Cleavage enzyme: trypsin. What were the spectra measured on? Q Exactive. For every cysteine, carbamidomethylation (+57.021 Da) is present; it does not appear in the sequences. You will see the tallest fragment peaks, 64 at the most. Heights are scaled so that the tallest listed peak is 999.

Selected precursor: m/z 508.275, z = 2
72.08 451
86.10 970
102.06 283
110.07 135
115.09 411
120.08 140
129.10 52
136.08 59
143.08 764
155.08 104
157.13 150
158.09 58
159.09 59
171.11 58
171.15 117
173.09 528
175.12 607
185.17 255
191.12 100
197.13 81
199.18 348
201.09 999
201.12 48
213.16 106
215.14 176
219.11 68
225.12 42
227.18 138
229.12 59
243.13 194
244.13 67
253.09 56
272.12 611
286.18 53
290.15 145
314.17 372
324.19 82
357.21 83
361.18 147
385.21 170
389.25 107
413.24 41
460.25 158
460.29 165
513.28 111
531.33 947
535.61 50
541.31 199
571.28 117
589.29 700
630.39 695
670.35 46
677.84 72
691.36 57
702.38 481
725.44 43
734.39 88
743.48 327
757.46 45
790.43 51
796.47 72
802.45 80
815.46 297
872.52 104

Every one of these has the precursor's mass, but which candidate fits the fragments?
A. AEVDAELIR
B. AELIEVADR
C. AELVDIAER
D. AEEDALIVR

(B)
Matched b and y fragment ions: 3 for A, 9 for B, 6 for C and 3 for D.

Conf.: 99%
What each peak is:
175.12  y1
290.15  y2
361.18  y3
460.25  y4
589.29  y5
702.38  y6
815.46  y7
201.09  b2
314.17  b3
158.09  y1-17
571.28  y5-18
173.09  a2
286.18  a3
171.11  int VA
199.18  int LI-28
201.12  int EV-28
215.14  int EL-28
225.12  int EL-18
227.18  int LI
229.12  int EV
243.13  int EL
413.24  int IEVA
72.08  Imm-V
86.10  Imm-L/I
102.06  Imm-E
Apparently also in the isolation window: AAELVAATIR, charge 2, m/z 507.80; its peaks: b2 143.08, b3 272.12, b4 385.21, y3 389.25, y4 460.29, y5 531.33, y6 630.39, y7 743.48, y8 872.52